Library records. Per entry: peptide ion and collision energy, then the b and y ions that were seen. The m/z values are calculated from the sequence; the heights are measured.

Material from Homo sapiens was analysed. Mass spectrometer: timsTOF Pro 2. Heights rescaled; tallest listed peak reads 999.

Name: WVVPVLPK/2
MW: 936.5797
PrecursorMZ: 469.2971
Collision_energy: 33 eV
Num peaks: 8
244.166 572 y2
286.155 645 b2
357.250 718 y3
456.318 999 y4
553.371 822 y5
581.345 666 b5
652.439 552 y6
751.508 219 y7

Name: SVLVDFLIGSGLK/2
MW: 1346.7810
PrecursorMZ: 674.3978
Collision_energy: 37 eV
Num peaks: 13
300.192 360 b3
317.218 236 y3
404.250 267 y4
461.272 881 y5
574.356 999 y6
661.356 422 b6
687.440 559 y7
774.440 279 b7
834.508 329 y8
949.535 993 y9
1031.577 397 b10
1048.604 242 y10
1161.688 403 y11

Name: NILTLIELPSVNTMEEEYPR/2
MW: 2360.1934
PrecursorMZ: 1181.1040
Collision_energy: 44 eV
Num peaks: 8
555.350 581 b5
564.278 999 y4
668.434 357 b6
797.477 479 b7
910.561 398 b8
953.403 693 y7
1168.494 112 y9
1451.647 92 y12